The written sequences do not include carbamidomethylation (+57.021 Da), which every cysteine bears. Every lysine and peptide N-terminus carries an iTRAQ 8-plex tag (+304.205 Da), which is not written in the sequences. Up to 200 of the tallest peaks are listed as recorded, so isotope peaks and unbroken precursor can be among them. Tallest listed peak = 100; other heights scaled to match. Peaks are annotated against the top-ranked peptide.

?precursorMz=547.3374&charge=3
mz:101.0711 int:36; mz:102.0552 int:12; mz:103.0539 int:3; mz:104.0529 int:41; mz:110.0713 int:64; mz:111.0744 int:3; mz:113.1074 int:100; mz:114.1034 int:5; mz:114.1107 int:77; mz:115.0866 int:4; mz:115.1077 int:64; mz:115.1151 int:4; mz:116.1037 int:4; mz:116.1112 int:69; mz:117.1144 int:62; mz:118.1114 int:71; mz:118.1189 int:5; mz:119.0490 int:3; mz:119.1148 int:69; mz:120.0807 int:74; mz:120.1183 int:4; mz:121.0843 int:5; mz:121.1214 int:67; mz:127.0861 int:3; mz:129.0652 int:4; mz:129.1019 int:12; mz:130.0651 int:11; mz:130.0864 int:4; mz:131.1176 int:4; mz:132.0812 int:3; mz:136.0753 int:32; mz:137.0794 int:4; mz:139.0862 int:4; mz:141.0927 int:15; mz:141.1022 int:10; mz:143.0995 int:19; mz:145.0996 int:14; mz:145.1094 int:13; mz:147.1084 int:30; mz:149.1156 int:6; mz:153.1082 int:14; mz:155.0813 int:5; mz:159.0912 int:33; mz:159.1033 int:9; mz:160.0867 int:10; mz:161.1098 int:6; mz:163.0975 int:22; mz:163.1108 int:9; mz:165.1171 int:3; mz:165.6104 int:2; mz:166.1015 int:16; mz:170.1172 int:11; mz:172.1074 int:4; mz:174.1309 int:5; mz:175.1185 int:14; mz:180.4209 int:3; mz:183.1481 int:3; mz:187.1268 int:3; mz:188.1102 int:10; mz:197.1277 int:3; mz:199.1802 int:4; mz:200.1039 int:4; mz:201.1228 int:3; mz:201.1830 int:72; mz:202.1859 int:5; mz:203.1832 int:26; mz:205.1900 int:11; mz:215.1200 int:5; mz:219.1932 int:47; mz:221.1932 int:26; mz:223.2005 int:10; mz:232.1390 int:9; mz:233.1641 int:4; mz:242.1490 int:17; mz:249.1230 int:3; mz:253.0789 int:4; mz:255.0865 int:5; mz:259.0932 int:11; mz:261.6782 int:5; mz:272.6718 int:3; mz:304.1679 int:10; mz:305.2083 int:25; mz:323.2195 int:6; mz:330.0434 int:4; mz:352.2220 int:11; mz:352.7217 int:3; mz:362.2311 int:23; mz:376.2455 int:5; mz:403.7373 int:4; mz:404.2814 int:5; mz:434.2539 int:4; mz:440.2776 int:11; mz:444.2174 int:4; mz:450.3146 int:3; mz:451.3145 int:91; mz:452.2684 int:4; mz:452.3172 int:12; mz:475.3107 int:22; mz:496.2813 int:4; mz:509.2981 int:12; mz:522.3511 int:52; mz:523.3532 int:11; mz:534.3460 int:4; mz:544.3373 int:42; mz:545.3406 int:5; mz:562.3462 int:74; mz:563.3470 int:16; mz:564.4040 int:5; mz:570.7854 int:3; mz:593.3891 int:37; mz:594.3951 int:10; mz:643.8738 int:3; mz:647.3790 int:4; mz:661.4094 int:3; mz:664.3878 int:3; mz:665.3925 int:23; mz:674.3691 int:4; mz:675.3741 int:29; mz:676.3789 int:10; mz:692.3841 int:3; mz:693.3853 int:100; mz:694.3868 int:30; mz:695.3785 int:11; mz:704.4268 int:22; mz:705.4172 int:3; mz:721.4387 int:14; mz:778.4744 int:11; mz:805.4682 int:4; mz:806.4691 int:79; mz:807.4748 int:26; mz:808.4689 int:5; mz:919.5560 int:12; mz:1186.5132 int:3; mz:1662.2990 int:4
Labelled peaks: y1 +K (451.3145); y2 +A (522.3511); y2++ (261.6782); y3 +A (593.3891); y4 +Q (721.4387); b1 +G (362.2311); b2 +L (475.3107); b3 +S (562.3462); b4 +M (693.3853); b5 +L (806.4691); b6 +I (919.5560); b3-H2O (544.3373); b4-H2O (675.3741); a3 (534.3460); a4 (665.3925); a5 (778.4744); internal-LS (201.1228); internal-IQ (242.1490); imm. Q (101.0711); imm. M (104.0529); tag ion (305.2083); tag reporter (113.1074); tag reporter (114.1034); tag reporter (114.1107); tag reporter (115.1077); tag reporter (115.1151); tag reporter (116.1037); tag reporter (116.1112); tag reporter (117.1144); tag reporter (118.1114); tag reporter (118.1189); tag reporter (119.1148); tag reporter (120.1183); tag reporter (121.1214); y1 iso1 (452.3172); y2 iso1 (523.3532); b3-H2O iso1 (545.3406); b3 iso1 (563.3470); y3 iso1 (594.3951); b4-H2O iso1 (676.3789); b4 iso1 (694.3868); b5 iso1 (807.4748)
Interpretation: GLSMLIQAAK (99%)
Modified residues: only the fixed ones
Theoretical neutral mass: 1638.9952 Da
Share of listed intensity explained: 60%
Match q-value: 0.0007
Precursor neutral mass: 1638.990 Da
Order not shown by the fragments: none

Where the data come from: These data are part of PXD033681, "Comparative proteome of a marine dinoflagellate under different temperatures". Taxon: Prorocentrum donghaiense. Digest: trypsin. Which instrument and fragmentation? Q Exactive and HCD.